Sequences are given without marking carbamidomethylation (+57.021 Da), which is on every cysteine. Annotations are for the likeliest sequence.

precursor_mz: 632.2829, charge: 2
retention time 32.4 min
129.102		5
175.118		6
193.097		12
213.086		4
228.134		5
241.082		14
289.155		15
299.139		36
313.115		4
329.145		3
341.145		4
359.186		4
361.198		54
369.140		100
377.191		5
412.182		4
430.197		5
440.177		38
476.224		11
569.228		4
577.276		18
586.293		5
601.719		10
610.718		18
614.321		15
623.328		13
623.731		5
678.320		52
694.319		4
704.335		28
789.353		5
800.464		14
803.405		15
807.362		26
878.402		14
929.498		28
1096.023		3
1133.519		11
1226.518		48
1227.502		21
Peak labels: y1+ +R 175.118, y2+ +W 361.198, y3+ +D 476.224, y4+ +T 577.276, y5+ +T 678.320, y6+ +Q[Deamidated] 807.362, y7+ +A 878.402, y6-H2O+ 789.353, b2-NH3+ 241.082, b3-NH3+ 369.140, b4-NH3+ 440.177, internal-EQA 329.145
Best hit: QEQAQ[Deamidated]TTDWR
Confidence in the match: near certain, 99%
PTMs: deamidation on Q5 | Formula: C52H78N16O21 | Share of listed intensity explained: 50% | Backbone bonds with an ion: 7 of 9 | Protein: Group XIIA secretory phospholipase A2 (PLA2G12A, Q9BZM1) | Position in protein: 23-32 | Organism: Homo sapiens | Measured neutral mass: 1262.551 Da | Residues whose order the peaks leave open: Q1-Q3

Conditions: This one is from Homo sapiens. Peptide fragmentation: HCD.